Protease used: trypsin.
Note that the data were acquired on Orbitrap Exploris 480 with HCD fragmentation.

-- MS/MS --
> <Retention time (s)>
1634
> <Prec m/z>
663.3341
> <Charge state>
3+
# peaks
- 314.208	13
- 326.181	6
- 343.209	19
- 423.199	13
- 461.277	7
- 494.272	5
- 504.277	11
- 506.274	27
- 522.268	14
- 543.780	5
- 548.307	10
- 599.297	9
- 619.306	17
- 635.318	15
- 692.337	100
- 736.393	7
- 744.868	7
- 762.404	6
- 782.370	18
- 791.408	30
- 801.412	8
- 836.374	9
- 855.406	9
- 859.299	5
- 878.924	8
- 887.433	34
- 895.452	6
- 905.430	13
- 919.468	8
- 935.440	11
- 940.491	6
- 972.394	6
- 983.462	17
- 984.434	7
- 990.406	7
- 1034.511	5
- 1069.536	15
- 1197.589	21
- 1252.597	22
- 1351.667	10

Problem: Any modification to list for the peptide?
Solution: The answer is no.

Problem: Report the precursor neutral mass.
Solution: Neutral mass = 3 × (m/z − 1.00728) = 1986.980 Da.

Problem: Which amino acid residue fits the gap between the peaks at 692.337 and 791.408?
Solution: The gap comes to 99.071. The residue that fits is valine (V), residue mass 99.068.

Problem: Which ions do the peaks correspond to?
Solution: 343.209 [y3]; 506.274 [y4]; 635.318 [y5]; 692.337 [y6]; 791.408 [y7]; 919.468 [y8]; 1252.597 [y11]; 1351.667 [y12]; 744.868 [y13++]; 801.412 [y14++]; 887.433 [y16++]; 736.393 [b7]; 940.491 [b9]; 1069.536 [b10]; 1197.589 [b11]; 599.297 [b11++]; 326.181 [y3-NH3]; 878.924 [y16-NH3++]; 423.199 [internal-GDLH]

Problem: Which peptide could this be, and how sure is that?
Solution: {"TLGDLHVGFEQVGEYPAR": 0.99}
Further peaks fit a co-eluting peptide: QYKGEGIQHLALTTPDIYDTVER (4+, m/z 662.59): 504.277 [y4]; 619.306 [y5]; 782.370 [y6]; 895.452 [y7]